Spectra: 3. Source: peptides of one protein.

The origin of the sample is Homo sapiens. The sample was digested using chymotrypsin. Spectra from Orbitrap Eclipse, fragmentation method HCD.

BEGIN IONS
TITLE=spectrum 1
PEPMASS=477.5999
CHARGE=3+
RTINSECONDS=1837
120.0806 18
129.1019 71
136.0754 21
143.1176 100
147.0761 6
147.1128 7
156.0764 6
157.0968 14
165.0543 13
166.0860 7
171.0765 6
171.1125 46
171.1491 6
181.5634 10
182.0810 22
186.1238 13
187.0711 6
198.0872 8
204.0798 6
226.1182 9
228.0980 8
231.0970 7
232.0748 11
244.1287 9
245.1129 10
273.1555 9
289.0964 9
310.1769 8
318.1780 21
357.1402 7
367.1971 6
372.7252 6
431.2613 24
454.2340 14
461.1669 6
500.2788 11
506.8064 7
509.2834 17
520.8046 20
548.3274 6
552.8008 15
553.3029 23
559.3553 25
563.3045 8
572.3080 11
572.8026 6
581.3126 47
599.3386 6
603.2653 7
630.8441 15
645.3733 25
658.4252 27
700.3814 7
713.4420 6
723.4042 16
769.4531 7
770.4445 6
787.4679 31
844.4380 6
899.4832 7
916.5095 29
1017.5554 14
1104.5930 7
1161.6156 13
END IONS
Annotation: 147.1128 -> y1 +K; 318.1780 -> y3 +GN; 431.2613 -> y4 +I; 559.3553 -> y5 +K; 658.4252 -> y6 +V; 787.4679 -> y7 +E; 916.5095 -> y8 +E; 1017.5554 -> y9 +T; 509.2834 -> y9(2+); 1104.5930 -> y10 +S; 552.8008 -> y10(2+); 1161.6156 -> y11 +G; 581.3126 -> y11(2+); 630.8441 -> y12(2+) +V; 171.1125 -> b2 +AV; 129.1019 -> y1-18; 244.1287 -> y2-17; 769.4531 -> y7-18; 770.4445 -> y7-17; 899.4832 -> y8-17; 500.2788 -> y9-18(2+); 572.3080 -> y11-18(2+); 572.8026 -> y11-17(2+); 143.1176 -> a2; 157.0968 -> VG internal; 231.0970 -> TE internal
Putative IDs:
1. AVVGSTEEVKIGNK (prob. 99%)

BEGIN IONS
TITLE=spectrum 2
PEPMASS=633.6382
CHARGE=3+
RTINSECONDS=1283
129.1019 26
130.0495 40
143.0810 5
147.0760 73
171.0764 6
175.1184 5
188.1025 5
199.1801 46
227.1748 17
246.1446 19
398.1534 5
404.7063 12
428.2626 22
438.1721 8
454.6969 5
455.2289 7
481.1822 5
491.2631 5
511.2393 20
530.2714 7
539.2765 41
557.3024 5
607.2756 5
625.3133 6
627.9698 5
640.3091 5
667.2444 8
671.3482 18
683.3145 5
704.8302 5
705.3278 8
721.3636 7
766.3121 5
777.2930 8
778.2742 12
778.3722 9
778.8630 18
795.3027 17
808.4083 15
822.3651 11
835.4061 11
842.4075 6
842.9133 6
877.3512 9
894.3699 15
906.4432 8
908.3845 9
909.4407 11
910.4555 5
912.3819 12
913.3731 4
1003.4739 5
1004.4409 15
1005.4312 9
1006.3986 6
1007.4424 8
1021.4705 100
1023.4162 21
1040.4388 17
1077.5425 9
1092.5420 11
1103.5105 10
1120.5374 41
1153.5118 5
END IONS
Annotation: 175.1184 -> y1 +R; 428.2626 -> y4 +PGV; 557.3024 -> y5 +E; 671.3482 -> y6 +N; 808.4083 -> y7 +H; 404.7063 -> y7(2+); 909.4407 -> y8 +T; 455.2289 -> y8(2+); 1077.5425 -> y10 +PA; 539.2765 -> y10(2+); 640.3091 -> y12(2+) +SD; 704.8302 -> y13(2+) +E; 778.3722 -> y14(2+) +F; 842.4075 -> y15(2+) +K; 491.2631 -> b4; 822.3651 -> b7 +ESD; 530.2714 -> y10-18(2+); 188.1025 -> a2; 627.9698 -> parent-17(3+); 705.3278 -> y13(2+) iso1; 842.9133 -> y15(2+) iso1
Putative IDs:
1. NTKFESDPATHNEPGVR (prob. 99%)

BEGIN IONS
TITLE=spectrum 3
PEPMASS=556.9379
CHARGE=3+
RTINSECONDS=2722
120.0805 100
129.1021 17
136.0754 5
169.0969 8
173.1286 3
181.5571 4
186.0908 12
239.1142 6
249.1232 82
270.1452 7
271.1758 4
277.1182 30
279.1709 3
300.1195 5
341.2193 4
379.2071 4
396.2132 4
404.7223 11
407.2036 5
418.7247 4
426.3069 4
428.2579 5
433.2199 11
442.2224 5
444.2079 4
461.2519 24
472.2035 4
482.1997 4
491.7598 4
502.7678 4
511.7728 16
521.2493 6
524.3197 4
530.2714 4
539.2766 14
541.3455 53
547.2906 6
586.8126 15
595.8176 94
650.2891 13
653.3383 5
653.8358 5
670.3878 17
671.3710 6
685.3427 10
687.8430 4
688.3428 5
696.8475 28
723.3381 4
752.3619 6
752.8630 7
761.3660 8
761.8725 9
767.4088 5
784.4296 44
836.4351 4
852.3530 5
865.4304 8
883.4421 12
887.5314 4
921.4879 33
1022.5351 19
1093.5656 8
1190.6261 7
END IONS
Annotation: 541.3455 -> y5; 271.1758 -> y5(2+); 670.3878 -> y6 +E; 784.4296 -> y7 +N; 921.4879 -> y8 +H; 461.2519 -> y8(2+); 1022.5351 -> y9 +T; 511.7728 -> y9(2+); 1093.5656 -> y10 +A; 547.2906 -> y10(2+); 1190.6261 -> y11 +P; 595.8176 -> y11(2+); 696.8475 -> y13(2+) +SD; 761.3660 -> y14(2+) +E; 277.1182 -> b2 +FE; 524.3197 -> y5-17; 767.4088 -> y7-17; 502.7678 -> y9-18(2+); 586.8126 -> y11-18(2+); 687.8430 -> y13-18(2+); 752.3619 -> y14-18(2+); 249.1232 -> a2; 169.0969 -> PA internal; 239.1142 -> TH internal; 270.1452 -> PAT internal; 300.1195 -> SDP internal; 407.2036 -> PATH internal; 482.1997 -> THNE internal; 521.2493 -> PATHN internal; 650.2891 -> PATHNE internal; 120.0805 -> immonium F; 688.3428 -> y13-18(2+) iso1; 752.8630 -> y14-18(2+) iso1; 761.8725 -> y14(2+) iso1
Putative IDs:
1. FESDPATHNEPGVRL (prob. 99%)

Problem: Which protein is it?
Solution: Septin-11 (SEPTIN11, Q9NVA2).

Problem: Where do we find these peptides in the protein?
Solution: NTKFESDPATHNEPGVR (63-79), FESDPATHNEPGVRL (66-80), AVVGSTEEVKIGNK (235-248).

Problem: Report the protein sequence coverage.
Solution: 7%, that is 32 of 429 residues.